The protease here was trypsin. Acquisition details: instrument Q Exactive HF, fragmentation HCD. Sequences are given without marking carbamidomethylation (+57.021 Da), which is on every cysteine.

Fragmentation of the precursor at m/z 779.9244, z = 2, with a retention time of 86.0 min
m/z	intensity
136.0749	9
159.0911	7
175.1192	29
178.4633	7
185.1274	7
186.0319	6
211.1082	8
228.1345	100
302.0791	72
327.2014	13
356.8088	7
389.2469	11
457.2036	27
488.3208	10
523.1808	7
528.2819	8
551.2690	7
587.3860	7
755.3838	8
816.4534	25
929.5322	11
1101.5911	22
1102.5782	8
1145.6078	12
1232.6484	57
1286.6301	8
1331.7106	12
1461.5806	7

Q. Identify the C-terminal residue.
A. That is arginine (R).

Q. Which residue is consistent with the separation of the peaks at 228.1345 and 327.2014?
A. gap=99.0669; residue=valine (V); residue mass=99.0684

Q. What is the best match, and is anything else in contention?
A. INVSDTINDVVITR [0.99]

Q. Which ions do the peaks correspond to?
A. b(2) (228.1345) | y(11) (1232.6484) | y(1) (175.1192) | y(7) (816.4534) | b(3) (327.2014) | y(12) (1331.7106) | y(10) (1145.6078) | y(8) (929.5322) | y(3) (389.2469) | y(4) (488.3208) | b(2)-NH3 (211.1082) | y(5) (587.3860)

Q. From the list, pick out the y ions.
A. y1, y3, y4, y5, y7, y8, y10, y11 and y12.

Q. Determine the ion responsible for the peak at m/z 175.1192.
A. m/z 175.1192 is assigned as y(1), that is, the last residue (R), charge 1+.

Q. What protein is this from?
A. DUF4097 domain-containing protein (BSQ49_03745, A0A3S6QN79, Liquorilactobacillus hordei), residues 59 to 72.